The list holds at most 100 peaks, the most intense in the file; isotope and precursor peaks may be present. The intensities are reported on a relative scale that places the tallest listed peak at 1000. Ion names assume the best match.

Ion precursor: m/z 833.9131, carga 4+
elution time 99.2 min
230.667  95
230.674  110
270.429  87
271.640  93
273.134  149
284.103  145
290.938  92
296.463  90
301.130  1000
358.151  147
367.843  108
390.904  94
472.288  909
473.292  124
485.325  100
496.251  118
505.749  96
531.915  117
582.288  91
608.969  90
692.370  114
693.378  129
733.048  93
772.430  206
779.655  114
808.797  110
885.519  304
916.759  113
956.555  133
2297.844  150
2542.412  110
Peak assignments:
- 472.288: y4
- 772.430: y7 +GKD
- 885.519: y8 +I
- 956.555: y9 +A
- 301.130: b2 +YH
- 358.151: b3 +G
- 273.134: a2
- 473.292: y4 13C
Assignment: YHGLLFSHLEYIGDDLEGDMAAIGKDPVTR
Assignment confidence: uncertain, 60%
Measured neutral mass: 3331.623 Da

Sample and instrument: Digestion of the proteins employed trypsin. Run on Q Exactive.